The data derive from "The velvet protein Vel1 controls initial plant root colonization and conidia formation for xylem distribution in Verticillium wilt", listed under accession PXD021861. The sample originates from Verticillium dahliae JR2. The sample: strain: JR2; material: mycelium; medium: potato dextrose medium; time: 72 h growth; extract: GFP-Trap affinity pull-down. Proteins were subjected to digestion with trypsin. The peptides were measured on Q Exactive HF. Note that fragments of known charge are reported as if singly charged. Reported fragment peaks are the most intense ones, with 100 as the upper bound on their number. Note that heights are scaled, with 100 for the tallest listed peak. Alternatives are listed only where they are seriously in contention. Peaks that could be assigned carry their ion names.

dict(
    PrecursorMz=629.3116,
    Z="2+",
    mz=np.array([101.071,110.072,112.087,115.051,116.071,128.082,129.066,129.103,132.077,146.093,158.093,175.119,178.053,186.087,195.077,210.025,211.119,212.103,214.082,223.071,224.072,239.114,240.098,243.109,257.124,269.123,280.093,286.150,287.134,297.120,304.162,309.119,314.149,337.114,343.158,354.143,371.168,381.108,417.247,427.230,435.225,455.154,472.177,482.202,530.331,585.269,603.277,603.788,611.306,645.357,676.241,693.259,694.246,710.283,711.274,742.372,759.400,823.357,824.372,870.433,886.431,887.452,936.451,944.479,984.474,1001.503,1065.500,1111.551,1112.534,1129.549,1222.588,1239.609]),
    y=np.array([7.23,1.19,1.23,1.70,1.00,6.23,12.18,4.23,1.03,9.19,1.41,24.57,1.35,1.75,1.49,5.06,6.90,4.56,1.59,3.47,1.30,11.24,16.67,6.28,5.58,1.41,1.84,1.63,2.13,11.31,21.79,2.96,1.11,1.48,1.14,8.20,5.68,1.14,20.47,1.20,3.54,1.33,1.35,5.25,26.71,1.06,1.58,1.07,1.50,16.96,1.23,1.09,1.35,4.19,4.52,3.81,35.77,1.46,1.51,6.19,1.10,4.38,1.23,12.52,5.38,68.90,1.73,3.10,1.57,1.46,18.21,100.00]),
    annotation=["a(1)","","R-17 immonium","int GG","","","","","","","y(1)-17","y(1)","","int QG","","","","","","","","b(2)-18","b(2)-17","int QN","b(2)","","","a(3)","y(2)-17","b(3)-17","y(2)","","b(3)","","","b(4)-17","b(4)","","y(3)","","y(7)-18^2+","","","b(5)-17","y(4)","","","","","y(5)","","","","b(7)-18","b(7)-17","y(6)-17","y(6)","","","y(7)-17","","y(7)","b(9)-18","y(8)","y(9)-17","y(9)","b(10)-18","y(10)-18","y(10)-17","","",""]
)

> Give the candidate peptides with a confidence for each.
* QQGGQNDLIER (confidence 0.99)

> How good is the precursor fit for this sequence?
Calculation gives m/z 629.3127, hence an error of -1.8 ppm.

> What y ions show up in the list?
y1, y2, y3, y4, y5, y6, y7, y8 and y9.